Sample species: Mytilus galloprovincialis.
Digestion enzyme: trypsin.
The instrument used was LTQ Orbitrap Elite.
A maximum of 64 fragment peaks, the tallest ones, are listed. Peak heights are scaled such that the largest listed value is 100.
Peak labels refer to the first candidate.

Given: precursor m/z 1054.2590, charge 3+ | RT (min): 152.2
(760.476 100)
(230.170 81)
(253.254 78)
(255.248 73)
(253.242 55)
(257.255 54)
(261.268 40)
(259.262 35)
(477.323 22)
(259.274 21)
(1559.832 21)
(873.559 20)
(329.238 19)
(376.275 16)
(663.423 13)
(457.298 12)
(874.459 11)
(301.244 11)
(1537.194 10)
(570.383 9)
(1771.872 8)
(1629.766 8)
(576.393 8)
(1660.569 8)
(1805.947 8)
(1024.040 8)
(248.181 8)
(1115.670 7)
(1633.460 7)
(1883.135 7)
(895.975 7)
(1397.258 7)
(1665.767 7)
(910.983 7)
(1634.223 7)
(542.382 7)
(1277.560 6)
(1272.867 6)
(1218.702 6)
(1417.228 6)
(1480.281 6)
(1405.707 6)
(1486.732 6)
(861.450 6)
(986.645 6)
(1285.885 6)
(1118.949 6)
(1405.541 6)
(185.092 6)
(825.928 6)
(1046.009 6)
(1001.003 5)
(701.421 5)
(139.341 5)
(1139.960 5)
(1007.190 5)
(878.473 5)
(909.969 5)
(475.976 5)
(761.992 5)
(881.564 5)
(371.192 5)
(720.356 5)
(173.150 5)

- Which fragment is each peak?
  y1 376.28 | y2 477.32 | y3 576.39 | y4 663.42 | y5 760.48 | y6 873.56 | y7 986.65 | b1 329.24 | b2 457.30 | b3 570.38 | b4 701.42 | b5 861.45 | b6 1218.70 | b9 1559.83 | b11++ 874.46 | b12++ 909.97 | a1 301.24 | a3 542.38 | int. QEL 371.19 | intact tag 230.17

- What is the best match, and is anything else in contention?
  (tmt)-VQIMC(cam)K(tmt)PEDTSAVQELLPSVTK(tmt)
Conf.: 0.99

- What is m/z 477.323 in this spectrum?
  That peak, m/z 477.323, is y2: the last 2 residues (TK), charge 1+.

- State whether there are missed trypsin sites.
  None were missed.

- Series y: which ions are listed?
  y1, y2, y3, y4, y5, y6 and y7.